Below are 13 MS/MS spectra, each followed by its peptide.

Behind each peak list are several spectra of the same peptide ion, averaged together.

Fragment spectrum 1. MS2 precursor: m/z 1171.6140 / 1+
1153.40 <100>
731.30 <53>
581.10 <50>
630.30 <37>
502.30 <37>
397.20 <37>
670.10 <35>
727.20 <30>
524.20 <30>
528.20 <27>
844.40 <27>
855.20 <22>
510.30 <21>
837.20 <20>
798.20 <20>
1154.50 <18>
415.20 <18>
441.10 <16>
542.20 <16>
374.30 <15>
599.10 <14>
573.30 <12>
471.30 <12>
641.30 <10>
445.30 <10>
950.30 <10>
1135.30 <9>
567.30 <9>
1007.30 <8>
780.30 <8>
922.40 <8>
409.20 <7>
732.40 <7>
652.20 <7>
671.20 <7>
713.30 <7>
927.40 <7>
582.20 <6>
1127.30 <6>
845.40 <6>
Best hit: C(+39.99)AIITGAGAGIGK
Confidence: 99%
Share of listed intensity explained: 71% | Backbone bonds with an ion: 8 of 12 | Order not shown by the fragments: C1-I3, I11-K13
Annotated peaks: y4 at 374.30; b4 at 441.10; y5 at 445.30; y6 at 502.30; b5 at 542.20; y7 at 573.30; b6-H2O at 581.10; b6-H2O M+1 at 582.20; b6 at 599.10; y8 at 630.30; b7-H2O at 652.20; b7 at 670.10; b7 M+1 at 671.20; b8 at 727.20; y9 at 731.30; y9 M+1 at 732.40; b9-H2O at 780.30; b9 at 798.20; b10-H2O at 837.20; y10 at 844.40; y10 M+1 at 845.40; b10 at 855.20; b11-H2O at 950.30; precursor-H2O at 1153.40

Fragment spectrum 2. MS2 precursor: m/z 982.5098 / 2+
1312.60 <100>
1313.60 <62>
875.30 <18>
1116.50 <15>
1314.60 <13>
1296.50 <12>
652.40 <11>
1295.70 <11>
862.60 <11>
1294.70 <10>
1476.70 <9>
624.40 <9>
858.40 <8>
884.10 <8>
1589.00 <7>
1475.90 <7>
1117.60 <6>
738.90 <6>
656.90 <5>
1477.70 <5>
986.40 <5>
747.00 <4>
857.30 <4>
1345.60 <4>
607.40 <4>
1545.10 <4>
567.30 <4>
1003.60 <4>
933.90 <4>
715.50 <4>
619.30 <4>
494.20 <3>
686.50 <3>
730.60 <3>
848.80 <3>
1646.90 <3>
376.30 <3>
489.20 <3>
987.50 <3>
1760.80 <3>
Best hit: FVELYPVLQQQAQTDGK
Confidence: 99%
Share of listed intensity explained: 74% | Backbone bonds with an ion: 8 of 16 | Order not shown by the fragments: F1-E3, P6-V7, A12-D15, G16-K17
Annotated peaks: b3 at 376.30; b4 at 489.20; y6 at 619.30; a5 at 624.40; b5 at 652.40; y12++ at 656.90; y8-H2O at 857.30; y8-NH3 at 858.40; y8 at 875.30; y9-NH3 at 986.40; y9-NH3 M+1 at 987.50; y9 at 1003.60; y10 at 1116.50; y10 M+1 at 1117.60; y12-H2O at 1294.70; y12-NH3 at 1295.70; y12 at 1312.60; y12 M+1 at 1313.60; b11 at 1345.60; y13 at 1475.90; y14 at 1589.00; b15 at 1760.80

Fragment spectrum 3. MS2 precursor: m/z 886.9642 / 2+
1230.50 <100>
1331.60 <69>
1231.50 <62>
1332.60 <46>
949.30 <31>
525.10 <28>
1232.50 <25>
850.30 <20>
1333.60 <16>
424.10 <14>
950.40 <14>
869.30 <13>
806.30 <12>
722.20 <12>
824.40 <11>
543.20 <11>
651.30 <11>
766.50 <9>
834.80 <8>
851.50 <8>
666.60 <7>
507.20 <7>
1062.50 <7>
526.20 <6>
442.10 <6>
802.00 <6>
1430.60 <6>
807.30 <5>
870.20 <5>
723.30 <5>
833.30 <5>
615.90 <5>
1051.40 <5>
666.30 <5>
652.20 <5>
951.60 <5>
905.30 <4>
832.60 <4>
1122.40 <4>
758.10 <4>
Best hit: GIATVTPAIVQAC(+57.02)TQDK
Confidence: 99%
Share of listed intensity explained: 81% | Backbone bonds with an ion: 10 of 16 | Order not shown by the fragments: G1-I2, P7-A8, C13-K17
Annotated peaks: b5-H2O at 424.10; b5 at 442.10; b6-H2O at 525.10; b6 at 543.20; y11++ at 615.90; y5 at 651.30; y5 M+1 at 652.20; y12++ at 666.30; y6 at 722.20; y6 M+1 at 723.30; y14++ at 766.50; y15++ at 802.00; b9-H2O at 806.30; b9-H2O M+1 at 807.30; b9 at 824.40; y7-NH3 at 833.30; y7 at 850.30; y8 at 949.30; y8 M+1 at 950.40; b11 at 1051.40; y9 at 1062.50; y11 at 1230.50; y11 M+1 at 1231.50; y12 at 1331.60; y12 M+1 at 1332.60; y13 at 1430.60

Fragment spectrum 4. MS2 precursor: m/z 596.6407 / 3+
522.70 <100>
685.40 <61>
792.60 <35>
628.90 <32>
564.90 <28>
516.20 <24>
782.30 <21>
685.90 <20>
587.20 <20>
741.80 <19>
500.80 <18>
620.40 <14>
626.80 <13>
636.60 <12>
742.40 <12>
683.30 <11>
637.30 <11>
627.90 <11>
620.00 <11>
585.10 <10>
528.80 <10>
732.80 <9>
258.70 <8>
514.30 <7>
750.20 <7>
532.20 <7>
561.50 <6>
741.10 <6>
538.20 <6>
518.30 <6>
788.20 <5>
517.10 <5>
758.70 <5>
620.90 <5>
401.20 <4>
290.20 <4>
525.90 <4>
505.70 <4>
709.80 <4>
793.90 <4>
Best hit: GFTLLQGAHLYAPEDR
Confidence: 99%
Share of listed intensity explained: 50% | Backbone bonds with an ion: 9 of 15 | Order not shown by the fragments: G1-F2, G7-A8, H9-L10, P13-E14, D15-R16
Annotated peaks: y4++ at 258.70; y2 at 290.20; y8++ at 500.80; b5-H2O at 514.30; y4 at 516.20; y4 M+1 at 517.10; y14+++ at 528.80; b5 at 532.20; y10++ at 564.90; y5 at 587.20; y11++ at 628.90; b12++ at 636.60; y12++ or b13++ at 685.40; y13++ at 741.80; y6 at 750.20; b8 at 788.20; y14++ at 792.60

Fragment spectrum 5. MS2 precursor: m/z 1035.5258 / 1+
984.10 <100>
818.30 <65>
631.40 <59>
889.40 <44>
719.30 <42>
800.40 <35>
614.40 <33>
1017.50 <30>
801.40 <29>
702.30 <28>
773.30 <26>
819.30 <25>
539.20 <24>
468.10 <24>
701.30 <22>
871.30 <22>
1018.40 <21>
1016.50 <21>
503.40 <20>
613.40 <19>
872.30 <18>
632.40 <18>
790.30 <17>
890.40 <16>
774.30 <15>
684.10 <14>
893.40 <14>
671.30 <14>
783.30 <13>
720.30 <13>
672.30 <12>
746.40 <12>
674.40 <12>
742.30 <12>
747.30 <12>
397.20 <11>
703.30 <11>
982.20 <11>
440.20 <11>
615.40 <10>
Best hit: AAFDQWVAK
Confidence: 99%
Share of listed intensity explained: 52% | Backbone bonds with an ion: 7 of 8 | Order not shown by the fragments: none
Annotated peaks: y4 at 503.40; y5-NH3 at 614.40; y5-NH3 M+1 at 615.40; y5 at 631.40; y5 M+1 at 632.40; b6-H2O at 701.30; b6 at 719.30; b6 M+1 at 720.30; y6 at 746.40; a7 at 790.30; b7-H2O at 800.40; b7 at 818.30; b7 M+1 at 819.30; b8-H2O at 871.30; b8 at 889.40; b8 M+1 at 890.40; y7 at 893.40; precursor-H2O at 1017.50

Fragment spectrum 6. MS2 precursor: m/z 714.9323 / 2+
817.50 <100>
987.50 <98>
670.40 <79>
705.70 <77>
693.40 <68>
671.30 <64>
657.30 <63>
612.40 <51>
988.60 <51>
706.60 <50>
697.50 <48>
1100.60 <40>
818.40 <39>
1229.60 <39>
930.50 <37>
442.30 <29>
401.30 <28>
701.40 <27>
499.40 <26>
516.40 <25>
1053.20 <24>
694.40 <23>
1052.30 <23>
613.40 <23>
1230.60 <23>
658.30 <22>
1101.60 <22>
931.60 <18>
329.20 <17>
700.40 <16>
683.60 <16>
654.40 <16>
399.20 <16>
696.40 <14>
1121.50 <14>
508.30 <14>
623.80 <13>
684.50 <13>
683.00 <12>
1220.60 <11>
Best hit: AKELGLVPLGYLR
Confidence: 99%
Share of listed intensity explained: 57% | Backbone bonds with an ion: 6 of 12 | Order not shown by the fragments: A1-K2, V7-L9, G10-R13
Annotated peaks: b3 at 329.20; b4 at 442.30; b5 at 499.40; y4 at 508.30; b6 at 612.40; b6 M+1 at 613.40; b7-H2O at 693.40; y6-NH3 at 701.40; precursor-H2O++ at 705.70; y7 at 817.50; y7 M+1 at 818.40; y8 at 930.50; y8 M+1 at 931.60; y9 at 987.50; y9 M+1 at 988.60; y10 at 1100.60; y10 M+1 at 1101.60; y11 at 1229.60; y11 M+1 at 1230.60

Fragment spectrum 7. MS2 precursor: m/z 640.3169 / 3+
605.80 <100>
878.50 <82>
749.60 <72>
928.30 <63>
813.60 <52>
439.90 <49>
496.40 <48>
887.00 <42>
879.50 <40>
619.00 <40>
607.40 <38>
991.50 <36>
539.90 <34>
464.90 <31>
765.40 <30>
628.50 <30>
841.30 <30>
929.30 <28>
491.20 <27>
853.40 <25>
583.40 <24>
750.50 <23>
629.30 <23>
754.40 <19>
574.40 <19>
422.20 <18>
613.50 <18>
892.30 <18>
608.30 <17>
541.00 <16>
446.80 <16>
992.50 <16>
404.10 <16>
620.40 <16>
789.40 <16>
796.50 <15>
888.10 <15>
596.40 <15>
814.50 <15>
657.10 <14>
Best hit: DVRPPAELISSM(+15.99)NAQM(+15.99)K
Confidence: 99%
Share of listed intensity explained: 66% | Backbone bonds with an ion: 10 of 16 | Order not shown by the fragments: D1-V2, R3-E7, N13-A14
Annotated peaks: y3 at 422.20; b8++ at 439.90; y8++ at 464.90; b9++ at 496.40; b10++ at 539.90; b11-H2O++ at 574.40; b11++ at 583.40; y5 at 607.40; y5 M+1 at 608.30; b12++ at 657.10; b14++ at 749.60; y6 at 754.40; b7 at 765.40; b15++ at 813.60; y7 at 841.30; y15++ at 853.40; b8 at 878.50; b8 M+1 at 879.50; b16++ at 887.00; y8 at 928.30; y8 M+1 at 929.30; b9 at 991.50; b9 M+1 at 992.50

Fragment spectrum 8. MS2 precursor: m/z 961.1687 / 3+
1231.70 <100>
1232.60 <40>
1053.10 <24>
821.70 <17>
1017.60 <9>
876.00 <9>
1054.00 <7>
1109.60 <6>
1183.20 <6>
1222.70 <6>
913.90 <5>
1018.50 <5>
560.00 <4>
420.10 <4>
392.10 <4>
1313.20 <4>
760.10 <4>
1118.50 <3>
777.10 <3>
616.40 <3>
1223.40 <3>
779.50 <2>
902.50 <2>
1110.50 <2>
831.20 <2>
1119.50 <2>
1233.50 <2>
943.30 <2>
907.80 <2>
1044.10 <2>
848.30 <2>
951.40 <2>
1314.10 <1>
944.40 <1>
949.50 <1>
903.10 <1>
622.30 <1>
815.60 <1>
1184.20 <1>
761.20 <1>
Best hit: AANYPFIADDMDNLVLPASLKPLQHK
Confidence: 90%
Share of listed intensity explained: 72% | Backbone bonds with an ion: 11 of 25 | Order not shown by the fragments: M11-D12, N13-V15, P17-K26
Annotated peaks: a4 at 392.10; b4 at 420.10; y10++ at 560.00; y11++ at 616.40; b7 at 777.10; y14++ at 779.50; y22+++ at 821.70; y23+++ at 876.00; y16++ at 902.50; y24+++ at 913.90; y18++ at 1017.60; y19++ at 1053.10; y20++ at 1109.60; y10 at 1118.50; y10 M+1 at 1119.50; y21++ at 1183.20; y22-H2O++ at 1222.70; y11 or y22++ at 1231.70; y23++ at 1313.20

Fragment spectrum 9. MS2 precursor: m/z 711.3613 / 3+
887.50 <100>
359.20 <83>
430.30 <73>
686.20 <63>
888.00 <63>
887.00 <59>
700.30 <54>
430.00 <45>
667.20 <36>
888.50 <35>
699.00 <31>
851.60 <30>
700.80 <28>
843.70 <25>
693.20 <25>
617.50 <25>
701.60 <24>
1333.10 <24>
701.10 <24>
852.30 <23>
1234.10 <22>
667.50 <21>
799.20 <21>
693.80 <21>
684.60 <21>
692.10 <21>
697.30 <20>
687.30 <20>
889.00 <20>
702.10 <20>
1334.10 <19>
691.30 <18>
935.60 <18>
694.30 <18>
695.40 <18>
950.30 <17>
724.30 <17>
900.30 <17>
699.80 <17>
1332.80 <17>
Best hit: GFGALSLADMAEAVLQQAPDK
Confidence: 90%
Share of listed intensity explained: 42% | Backbone bonds with an ion: 7 of 20 | Order not shown by the fragments: G1-A4, S6-A13, P19-K21
Annotated peaks: y3 at 359.20; y4 at 430.30; b13++ at 617.50; b14++ at 667.20; y6 at 686.20; y6 M+1 at 687.30; b15++ at 724.30; y7 at 799.20; y16++ at 843.70; b17++ at 851.60; b18++ at 887.50; y17++ at 900.30; y18++ or b19++ at 935.60

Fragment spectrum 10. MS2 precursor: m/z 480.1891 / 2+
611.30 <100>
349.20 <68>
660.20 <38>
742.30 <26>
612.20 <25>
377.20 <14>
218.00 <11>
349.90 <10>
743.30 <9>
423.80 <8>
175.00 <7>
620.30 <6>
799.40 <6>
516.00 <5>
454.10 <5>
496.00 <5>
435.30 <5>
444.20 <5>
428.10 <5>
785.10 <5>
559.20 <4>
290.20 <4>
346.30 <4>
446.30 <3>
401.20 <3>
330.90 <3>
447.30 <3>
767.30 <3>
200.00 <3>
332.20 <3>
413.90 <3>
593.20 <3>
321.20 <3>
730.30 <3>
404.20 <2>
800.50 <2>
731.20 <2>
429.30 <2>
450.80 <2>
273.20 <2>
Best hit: C(+57.02)GMFSSDR
Confidence: 99%
Share of listed intensity explained: 69% | Backbone bonds with an ion: 6 of 7 | Order not shown by the fragments: F4-S5
Annotated peaks: y1 at 175.00; b2-H2O at 200.00; b2 at 218.00; y2-NH3 at 273.20; y2 at 290.20; a3 at 321.20; b3 at 349.20; y3 at 377.20; y4-H2O at 446.30; y5-H2O at 593.20; y5 at 611.30; y5 M+1 at 612.20; y6 at 742.30; y6 M+1 at 743.30; b7-H2O at 767.30; y7 at 799.40; y7 M+1 at 800.50

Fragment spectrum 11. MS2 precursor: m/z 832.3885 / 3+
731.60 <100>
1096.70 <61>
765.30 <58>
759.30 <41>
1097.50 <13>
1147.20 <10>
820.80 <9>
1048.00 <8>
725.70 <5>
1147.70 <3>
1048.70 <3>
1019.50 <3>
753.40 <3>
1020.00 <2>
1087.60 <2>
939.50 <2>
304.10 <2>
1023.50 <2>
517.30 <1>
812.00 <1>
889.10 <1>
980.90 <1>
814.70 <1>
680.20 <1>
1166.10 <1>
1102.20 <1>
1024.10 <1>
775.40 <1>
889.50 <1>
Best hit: AMTPGC(+57.02)TVQAC(+57.02)GLRDNMDELKK
Confidence: 90%
Share of listed intensity explained: 84% | Backbone bonds with an ion: 5 of 21 | Order not shown by the fragments: A1-M2, T7-K22
Annotated peaks: y19+++ at 731.60; y20-H2O+++ at 759.30; y20+++ at 765.30; y16++ at 939.50; y17++ at 1019.50; y18++ at 1048.00; y19-H2O++ at 1087.60; y19++ at 1096.70; y20++ at 1147.20

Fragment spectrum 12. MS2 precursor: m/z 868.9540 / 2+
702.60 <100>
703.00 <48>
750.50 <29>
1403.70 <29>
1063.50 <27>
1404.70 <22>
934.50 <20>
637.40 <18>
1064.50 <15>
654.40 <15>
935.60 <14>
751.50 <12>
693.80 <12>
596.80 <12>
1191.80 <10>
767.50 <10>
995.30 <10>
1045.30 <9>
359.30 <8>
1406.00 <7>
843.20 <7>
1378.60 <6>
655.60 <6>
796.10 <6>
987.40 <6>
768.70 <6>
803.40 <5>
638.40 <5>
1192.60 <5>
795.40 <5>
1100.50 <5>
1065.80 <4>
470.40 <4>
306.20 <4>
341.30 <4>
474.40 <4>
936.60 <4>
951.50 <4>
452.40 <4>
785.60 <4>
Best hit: FWPDKEAILYDALR
Confidence: 99%
Share of listed intensity explained: 69% | Backbone bonds with an ion: 9 of 13 | Order not shown by the fragments: P3-D4, A7-I8, A12-R14
Annotated peaks: a2 at 306.20; y3-H2O at 341.30; y3 at 359.30; y4 at 474.40; y10++ at 596.80; y5 at 637.40; y5 M+1 at 638.40; y12++ at 702.60; y6 at 750.50; y6 M+1 at 751.50; y13++ at 795.40; b6 at 803.40; y8 at 934.50; y8 M+1 at 935.60; b8 at 987.40; y9 at 1063.50; y9 M+1 at 1064.50; b9 at 1100.50; y10 at 1191.80; b11 at 1378.60; y12 at 1403.70; y12 M+1 at 1404.70

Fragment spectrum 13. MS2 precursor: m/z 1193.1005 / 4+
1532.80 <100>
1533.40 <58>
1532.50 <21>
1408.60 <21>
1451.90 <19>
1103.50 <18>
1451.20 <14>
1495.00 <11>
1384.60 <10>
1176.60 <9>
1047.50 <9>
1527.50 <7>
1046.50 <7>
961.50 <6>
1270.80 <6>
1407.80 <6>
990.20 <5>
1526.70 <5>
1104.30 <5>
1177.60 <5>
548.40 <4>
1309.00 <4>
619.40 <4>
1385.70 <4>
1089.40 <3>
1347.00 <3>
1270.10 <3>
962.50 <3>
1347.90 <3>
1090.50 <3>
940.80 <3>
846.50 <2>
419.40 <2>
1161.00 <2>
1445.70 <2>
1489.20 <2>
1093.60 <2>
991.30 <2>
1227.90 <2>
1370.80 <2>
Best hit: GLGHAVLC(+57.02)AHPVVGDEPVAVILPDVILDEYESDLSQDNLAEMIR
Confidence: 90%
Share of listed intensity explained: 64% | Backbone bonds with an ion: 11 of 43 | Order not shown by the fragments: G1-L2, G3-I21, P23-L34, S35-Q36, N38-L39
Annotated peaks: y3 at 419.40; y4 at 548.40; y5 at 619.40; y7 at 846.50; y8 at 961.50; y8 M+1 at 962.50; b21++ at 1046.50; b22++ at 1103.50; y10 at 1176.60; y10 M+1 at 1177.60; b39+++ at 1384.60; b41+++ at 1451.20; b42+++ at 1495.00; b43+++ at 1532.80; y42+++ at 1533.40

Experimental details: The sample material stems from Escherichia coli. Fragmentation type: CID. Fragment masses are of low resolution, good to about 0.5 m/z.